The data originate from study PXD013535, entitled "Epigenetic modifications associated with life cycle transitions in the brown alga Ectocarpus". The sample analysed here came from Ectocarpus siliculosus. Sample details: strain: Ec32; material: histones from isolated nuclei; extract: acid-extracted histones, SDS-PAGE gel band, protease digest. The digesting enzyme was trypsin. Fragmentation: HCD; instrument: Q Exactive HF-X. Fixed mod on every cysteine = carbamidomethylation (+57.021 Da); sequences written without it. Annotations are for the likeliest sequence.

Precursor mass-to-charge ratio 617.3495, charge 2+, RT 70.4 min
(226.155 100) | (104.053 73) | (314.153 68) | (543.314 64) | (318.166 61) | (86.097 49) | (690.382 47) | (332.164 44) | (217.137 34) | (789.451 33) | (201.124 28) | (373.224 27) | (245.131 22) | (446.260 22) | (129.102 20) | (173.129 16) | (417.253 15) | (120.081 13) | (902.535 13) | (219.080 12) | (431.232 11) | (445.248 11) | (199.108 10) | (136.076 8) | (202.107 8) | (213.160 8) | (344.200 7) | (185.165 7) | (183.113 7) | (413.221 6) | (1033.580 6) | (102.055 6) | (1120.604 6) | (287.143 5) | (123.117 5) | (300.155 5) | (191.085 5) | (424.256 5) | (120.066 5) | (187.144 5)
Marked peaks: y(1)+ = 120.07, y(3)+ = 318.17, y(4)+ = 446.26, y(5)+ = 543.31, y(6)+ = 690.38, y(7)+ = 789.45, y(8)+ = 902.54, y(9)+ = 1033.58, y(10)+ = 1120.60, b(2)+ = 201.12, b(3)+ = 332.16, b(4)+ = 445.25, y(1)-H2O+ = 102.06, y(3)-H2O+ = 300.16, b(2)-H2O+ = 183.11, b(3)-H2O+ = 314.15, a(2)+ = 173.13, a(4)+ = 417.25, int IV-CO = 185.17, int SM-CO = 191.09, int PT = 199.11, int IV = 213.16, int MI-CO = 217.14, int SM = 219.08, int PK = 226.16, int MI = 245.13, int MIV = 344.20, int FPK = 373.22, int PKPT = 424.26, int SMIV = 431.23, immonium L/I = 86.10, immonium M = 104.05, immonium F = 120.08
Ranking:
#1 LSMIVFPKPTT - 0.99
Modified residues: none; Formula: C58H96N12O15S; Calculated mass: 1232.6839 Da; Intensity explained: 94%; Backbone bonds with an ion: 9 of 10; Source protein: Translation initiation factor IF-3 (Esi_0070_0072, D8LS76); Taxon: Ectocarpus siliculosus; Neutral mass: 1232.684 Da; Order not fixed by the main ion series: P9-T10